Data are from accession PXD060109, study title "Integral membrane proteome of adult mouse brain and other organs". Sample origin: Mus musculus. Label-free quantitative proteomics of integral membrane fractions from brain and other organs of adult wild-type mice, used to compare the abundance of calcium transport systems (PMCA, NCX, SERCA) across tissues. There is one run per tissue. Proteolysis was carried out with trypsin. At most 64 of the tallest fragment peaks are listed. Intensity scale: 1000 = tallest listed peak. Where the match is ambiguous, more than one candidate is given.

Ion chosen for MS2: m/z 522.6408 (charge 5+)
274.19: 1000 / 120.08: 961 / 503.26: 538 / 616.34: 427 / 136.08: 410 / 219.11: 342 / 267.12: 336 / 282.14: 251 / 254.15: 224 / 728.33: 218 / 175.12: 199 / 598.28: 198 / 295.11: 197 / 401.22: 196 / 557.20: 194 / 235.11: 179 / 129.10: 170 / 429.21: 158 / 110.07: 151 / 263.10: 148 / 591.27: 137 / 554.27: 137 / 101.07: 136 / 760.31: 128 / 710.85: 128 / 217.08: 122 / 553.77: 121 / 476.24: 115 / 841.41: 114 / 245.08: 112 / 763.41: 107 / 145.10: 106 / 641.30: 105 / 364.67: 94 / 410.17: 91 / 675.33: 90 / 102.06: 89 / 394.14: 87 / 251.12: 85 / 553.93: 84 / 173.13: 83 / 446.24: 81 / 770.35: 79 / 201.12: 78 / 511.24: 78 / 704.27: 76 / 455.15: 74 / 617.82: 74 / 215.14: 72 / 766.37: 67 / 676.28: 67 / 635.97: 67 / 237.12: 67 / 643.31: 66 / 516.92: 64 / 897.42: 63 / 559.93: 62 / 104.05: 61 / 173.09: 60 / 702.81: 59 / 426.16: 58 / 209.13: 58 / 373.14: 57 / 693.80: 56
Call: YMFDFLDEQADKHQIHDSDVR (confidence 99%)
PTMs: none | Calculated mass: 2608.1653 Da | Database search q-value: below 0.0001 | Protein's organism: Mus musculus | Precursor neutral mass: 2608.168 Da
Ions assigned: 274.19 [y2], 120.08 [Imm-F], 136.08 [Imm-Y], 267.12 [a2], 728.33 [y6], 175.12 [y1], 598.28 [y15^3], 295.11 [b2], 557.20 [b4], 235.11 [int. FD-CO], 110.07 [Imm-H], 263.10 [int. FD], 591.27 [y5], 101.07 [Imm-Q], 710.85 [y12^2], 217.08 [int. DE-CO], 553.77 [y9^2], 476.24 [y4], 841.41 [y7], 245.08 [int. DE], 364.67 [y6^2], 410.17 [int. FDF], 675.33 [y11^2], 102.06 [Imm-E], 394.14 [int. MFD], 704.27 [b5], 455.15 [int. HDSD], 617.82 [y10^2], 766.37 [y13-NH3^2], 676.28 [a5], 635.97 [y16^3], 516.92 [y13^3], 559.93 [y14^3], 104.05 [Imm-M], 373.14 [int. DEQ]